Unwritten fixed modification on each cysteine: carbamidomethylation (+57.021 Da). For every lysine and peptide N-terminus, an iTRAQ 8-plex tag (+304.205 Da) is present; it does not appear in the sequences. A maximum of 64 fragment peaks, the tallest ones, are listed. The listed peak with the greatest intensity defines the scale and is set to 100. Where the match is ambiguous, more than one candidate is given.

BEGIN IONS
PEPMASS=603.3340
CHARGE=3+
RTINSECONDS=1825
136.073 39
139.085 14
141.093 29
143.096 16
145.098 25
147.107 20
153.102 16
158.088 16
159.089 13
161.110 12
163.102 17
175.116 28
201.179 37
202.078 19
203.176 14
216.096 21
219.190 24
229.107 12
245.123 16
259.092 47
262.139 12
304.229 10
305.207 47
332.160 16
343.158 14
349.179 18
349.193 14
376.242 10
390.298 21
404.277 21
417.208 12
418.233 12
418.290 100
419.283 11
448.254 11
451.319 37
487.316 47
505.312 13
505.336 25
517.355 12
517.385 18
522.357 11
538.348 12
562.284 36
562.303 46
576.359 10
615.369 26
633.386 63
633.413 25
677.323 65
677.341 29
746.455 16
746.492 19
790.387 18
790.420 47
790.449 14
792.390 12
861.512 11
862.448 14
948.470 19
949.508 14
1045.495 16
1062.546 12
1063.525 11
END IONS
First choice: ISQLNSAIDNVSSR [firm]
Elemental formula: C68[13C]7H130N23[15N]O27
Explained intensity: 39%
Cleavages seen: 10 of 13
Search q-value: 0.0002
Species: Arachis hypogaea
Measured neutral mass: 1806.980 Da
Explained peaks:
175.116,y1 +R
349.179,y3 +SS
448.254,y4 +V
562.303,y5 +N
677.323,y6 +D
790.420,y7 +I
948.470,y9 +SA
418.290,b1 +I
505.336,b2 +S
633.386,b3 +Q
245.123,y2-NH3
332.160,y3-NH3
1045.495,y10-NH3
487.316,b2-H2O
615.369,b3-H2O
390.298,a1

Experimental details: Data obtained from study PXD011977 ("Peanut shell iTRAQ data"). Species: Arachis hypogaea. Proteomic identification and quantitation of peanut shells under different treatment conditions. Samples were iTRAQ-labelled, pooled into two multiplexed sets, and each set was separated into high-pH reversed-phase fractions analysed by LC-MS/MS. The enzyme used for digestion was trypsin. MS used: TripleTOF 5600.